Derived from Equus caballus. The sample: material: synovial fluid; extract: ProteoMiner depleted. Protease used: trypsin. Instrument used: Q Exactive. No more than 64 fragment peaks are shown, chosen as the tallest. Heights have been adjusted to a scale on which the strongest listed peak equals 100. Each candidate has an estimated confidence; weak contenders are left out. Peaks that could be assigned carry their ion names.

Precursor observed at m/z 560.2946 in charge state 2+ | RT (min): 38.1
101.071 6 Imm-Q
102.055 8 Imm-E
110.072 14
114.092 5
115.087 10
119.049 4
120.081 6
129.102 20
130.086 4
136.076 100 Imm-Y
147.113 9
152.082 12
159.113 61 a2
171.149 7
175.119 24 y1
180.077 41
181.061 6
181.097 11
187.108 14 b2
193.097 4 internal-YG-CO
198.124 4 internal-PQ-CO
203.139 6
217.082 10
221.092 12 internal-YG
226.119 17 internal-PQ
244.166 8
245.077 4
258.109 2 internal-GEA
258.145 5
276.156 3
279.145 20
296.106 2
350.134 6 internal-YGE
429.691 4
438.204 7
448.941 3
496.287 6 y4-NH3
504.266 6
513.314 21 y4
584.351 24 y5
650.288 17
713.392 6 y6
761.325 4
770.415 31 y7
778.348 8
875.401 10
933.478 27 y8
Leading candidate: SVYGEAPQIR
P(correct): 99%
From protein: SMB domain-containing protein (F6VTD3); Location: 257-266; Organism: Equus caballus; Measured neutral mass: 1118.575 Da